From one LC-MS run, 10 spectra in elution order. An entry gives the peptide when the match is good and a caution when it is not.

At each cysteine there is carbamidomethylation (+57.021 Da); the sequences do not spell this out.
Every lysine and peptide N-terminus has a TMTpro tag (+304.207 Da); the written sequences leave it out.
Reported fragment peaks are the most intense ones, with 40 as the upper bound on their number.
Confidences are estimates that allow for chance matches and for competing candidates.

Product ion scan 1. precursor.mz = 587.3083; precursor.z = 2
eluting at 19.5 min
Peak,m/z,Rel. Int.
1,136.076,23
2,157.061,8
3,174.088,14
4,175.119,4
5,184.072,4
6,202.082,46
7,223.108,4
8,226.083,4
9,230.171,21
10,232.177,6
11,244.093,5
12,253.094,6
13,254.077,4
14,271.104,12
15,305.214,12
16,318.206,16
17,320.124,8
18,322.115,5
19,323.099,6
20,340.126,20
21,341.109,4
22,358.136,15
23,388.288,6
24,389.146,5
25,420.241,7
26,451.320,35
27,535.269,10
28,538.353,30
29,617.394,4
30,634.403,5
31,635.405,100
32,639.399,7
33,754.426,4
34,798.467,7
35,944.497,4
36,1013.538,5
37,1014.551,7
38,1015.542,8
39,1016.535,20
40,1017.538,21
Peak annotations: none made
Sequence: no reliable match

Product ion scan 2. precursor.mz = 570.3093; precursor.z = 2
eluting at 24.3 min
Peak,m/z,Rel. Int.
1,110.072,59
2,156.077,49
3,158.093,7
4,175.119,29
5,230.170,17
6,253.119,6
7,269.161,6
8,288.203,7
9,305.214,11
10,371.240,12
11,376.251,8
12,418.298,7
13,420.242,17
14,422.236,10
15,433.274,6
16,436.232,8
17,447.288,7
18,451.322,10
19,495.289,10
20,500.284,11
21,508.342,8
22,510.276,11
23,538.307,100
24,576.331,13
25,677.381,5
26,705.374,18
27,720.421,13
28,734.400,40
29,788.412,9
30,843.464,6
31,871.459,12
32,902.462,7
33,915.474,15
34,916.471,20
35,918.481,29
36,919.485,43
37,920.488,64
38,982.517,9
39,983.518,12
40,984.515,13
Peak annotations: 175.12 y1, 288.20 y2, 376.25 b1, 447.29 b2, 576.33 b3, 705.37 b4, 158.09 y1-17, 371.24 y3-64, 500.28 y4-64, 788.41 b5-64, 677.38 a4, 538.31 precursor-64(2+), 305.21 intact tag
Sequence: AAEEM[Oxidation]IR - 90%

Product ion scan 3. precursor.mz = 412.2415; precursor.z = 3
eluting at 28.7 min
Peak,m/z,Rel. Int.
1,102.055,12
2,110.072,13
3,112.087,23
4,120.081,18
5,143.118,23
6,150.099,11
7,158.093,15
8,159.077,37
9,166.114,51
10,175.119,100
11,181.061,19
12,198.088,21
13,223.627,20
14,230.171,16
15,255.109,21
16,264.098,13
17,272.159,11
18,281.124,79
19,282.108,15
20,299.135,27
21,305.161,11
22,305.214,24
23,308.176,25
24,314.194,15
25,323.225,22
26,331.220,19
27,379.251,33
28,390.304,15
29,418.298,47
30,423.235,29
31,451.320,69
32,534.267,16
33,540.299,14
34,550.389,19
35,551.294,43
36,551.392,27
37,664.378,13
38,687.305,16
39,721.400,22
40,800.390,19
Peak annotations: 175.12 y1, 331.22 y2, 166.11 y2(2+), 223.63 y3(2+), 418.30 b1, 158.09 y1-17, 314.19 y2-17, 687.31 y5-17, 800.39 y6-17, 390.30 a1, 102.06 imm(E), 112.09 imm(R-17), 305.21 intact tag
Sequence: IIEEDRR - 60%

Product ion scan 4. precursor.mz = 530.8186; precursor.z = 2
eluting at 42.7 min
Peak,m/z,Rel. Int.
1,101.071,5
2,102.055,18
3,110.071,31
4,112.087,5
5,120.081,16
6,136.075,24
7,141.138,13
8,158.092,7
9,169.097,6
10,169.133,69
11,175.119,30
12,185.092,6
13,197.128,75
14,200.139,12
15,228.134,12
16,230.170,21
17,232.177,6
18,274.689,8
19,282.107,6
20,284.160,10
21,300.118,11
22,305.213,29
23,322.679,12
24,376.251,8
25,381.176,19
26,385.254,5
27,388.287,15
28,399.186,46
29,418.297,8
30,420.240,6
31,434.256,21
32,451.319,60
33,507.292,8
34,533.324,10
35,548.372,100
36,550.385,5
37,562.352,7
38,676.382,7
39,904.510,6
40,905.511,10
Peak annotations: none made
Sequence: no confident match

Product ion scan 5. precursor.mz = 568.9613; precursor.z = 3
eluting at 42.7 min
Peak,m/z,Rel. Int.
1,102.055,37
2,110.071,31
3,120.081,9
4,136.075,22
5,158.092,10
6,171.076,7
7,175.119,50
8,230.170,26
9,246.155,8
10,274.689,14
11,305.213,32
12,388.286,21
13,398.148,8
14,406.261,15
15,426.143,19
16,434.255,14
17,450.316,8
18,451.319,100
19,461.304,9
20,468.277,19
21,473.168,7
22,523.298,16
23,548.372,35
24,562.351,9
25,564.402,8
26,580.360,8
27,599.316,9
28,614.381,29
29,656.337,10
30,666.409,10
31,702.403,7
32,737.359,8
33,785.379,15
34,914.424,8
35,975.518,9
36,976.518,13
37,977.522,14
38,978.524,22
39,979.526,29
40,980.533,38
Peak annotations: 451.32 y1, 548.37 y2, 274.69 y2(2+), 468.28 b1, 599.32 b2, 656.34 b3, 785.38 b4, 914.42 b5, 102.06 imm(E), 136.08 imm(Y), 305.21 intact tag
Sequence: YMGEEENPK - 90%

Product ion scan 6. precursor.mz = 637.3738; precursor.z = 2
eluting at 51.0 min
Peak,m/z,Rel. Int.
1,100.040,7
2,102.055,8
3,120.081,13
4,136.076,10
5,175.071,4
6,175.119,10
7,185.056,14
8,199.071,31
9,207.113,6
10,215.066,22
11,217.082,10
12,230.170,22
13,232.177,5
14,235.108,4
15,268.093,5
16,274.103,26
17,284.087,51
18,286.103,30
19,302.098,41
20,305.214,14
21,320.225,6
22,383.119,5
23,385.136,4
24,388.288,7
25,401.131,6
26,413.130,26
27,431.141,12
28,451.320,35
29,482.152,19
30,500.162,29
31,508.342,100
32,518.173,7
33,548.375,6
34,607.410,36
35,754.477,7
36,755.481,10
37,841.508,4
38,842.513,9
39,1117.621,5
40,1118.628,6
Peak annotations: 175.12 y1, 102.06 imm(E), 305.21 intact tag
Sequence: ELPAEAIAR - 40%

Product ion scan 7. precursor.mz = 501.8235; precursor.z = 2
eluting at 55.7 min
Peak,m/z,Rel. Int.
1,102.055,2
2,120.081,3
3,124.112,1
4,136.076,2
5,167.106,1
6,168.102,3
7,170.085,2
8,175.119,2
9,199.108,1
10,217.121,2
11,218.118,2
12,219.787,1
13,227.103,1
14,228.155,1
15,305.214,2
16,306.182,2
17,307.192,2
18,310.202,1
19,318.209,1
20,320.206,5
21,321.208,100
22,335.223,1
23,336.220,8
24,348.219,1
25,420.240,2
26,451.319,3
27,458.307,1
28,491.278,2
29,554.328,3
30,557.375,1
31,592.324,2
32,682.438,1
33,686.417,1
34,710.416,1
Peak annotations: none made
Sequence: no peptide assigned

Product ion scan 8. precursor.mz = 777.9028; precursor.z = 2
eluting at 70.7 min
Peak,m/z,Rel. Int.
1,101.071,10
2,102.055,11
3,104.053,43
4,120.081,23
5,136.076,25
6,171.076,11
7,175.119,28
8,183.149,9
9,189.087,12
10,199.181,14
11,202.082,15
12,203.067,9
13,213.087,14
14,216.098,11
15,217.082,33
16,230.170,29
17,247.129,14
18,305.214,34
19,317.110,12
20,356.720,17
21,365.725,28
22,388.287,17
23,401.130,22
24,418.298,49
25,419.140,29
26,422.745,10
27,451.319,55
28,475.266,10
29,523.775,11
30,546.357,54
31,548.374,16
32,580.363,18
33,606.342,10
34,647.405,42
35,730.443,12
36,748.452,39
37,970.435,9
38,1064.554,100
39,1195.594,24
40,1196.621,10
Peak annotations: 247.13 y2, 418.30 b1, 546.36 b2, 647.41 b3, 748.45 b4, 1064.55 b7, 1195.59 b8, 730.44 b4-18, 202.08 internal NS, 203.07 internal SD, 216.10 internal TN, 317.11 internal NSD, 101.07 imm(Q), 104.05 imm(M), 305.21 intact tag
Sequence: IQTTNSDMLID - 95%

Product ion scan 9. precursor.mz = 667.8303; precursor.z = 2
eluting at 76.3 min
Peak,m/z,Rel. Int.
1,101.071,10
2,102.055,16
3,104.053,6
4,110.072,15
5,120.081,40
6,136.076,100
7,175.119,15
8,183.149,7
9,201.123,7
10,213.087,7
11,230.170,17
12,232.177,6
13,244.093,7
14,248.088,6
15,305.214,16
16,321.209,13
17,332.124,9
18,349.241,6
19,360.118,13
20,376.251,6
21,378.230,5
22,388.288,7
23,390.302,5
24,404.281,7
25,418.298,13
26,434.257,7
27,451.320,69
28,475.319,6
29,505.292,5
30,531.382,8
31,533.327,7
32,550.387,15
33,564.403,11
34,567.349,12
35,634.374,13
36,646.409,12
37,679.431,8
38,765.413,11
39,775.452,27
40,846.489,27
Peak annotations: none made
Sequence: no confident match

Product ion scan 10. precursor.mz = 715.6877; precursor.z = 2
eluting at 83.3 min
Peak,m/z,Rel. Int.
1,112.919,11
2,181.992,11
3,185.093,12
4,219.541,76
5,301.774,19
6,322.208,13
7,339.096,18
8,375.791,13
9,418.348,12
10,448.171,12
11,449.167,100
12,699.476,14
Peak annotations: none made
Sequence: none found

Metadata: The biological source of the sample is Arabidopsis thaliana. The study asks how autophagy contributes to acquired thermotolerance in Arabidopsis lacking the HSP70 co-chaperone FES1a. atg7 and atg7 fes1a seedlings were heat-acclimated, exposed to lethal heat stress and allowed to recover for 24 h, with unstressed seedlings as controls, in three biological replicates. Proteomes were compared by TMT quantitative proteomics. Sample conditions: material: seedlings; medium: MS solid medium. Digested with trypsin. Instrument: Q Exactive HF (fragmentation by HCD).